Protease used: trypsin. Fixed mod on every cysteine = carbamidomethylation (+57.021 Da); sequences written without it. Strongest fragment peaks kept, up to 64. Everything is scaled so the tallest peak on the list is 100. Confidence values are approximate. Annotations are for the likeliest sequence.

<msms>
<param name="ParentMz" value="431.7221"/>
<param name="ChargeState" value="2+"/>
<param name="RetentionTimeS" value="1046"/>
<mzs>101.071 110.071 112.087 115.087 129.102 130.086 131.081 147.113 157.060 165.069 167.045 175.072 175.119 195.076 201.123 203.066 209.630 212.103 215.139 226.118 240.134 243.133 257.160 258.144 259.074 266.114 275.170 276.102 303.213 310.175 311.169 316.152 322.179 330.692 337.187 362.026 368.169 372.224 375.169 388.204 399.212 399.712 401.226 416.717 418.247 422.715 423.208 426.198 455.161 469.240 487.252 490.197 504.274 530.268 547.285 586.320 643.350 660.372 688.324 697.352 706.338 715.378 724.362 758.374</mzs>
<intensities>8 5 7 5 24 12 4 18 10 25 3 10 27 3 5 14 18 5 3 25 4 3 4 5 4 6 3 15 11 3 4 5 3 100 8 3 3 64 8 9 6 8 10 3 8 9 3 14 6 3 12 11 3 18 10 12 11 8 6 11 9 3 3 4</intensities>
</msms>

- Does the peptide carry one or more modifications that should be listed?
  No, there is none to report.

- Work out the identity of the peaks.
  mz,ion
175.119,y1 +R
418.247,y3 +SR
547.285,y4 +E
660.372,y5 +L
330.692,y5^2
388.204,y6^2 +D
203.066,b2 +SD
316.152,b3 +L
688.324,b6 +ESR
401.226,y3-NH3
530.268,y4-NH3
643.350,y5-NH3
322.179,y5-NH3^2
758.374,y6-NH3
175.072,a2
422.715,parent-H2O^2
423.208,parent-NH3^2
112.087,imm(R-NH3)

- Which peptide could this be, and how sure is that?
  SDLESRR
Confidence in the match: 0.99
Could also be: nothing close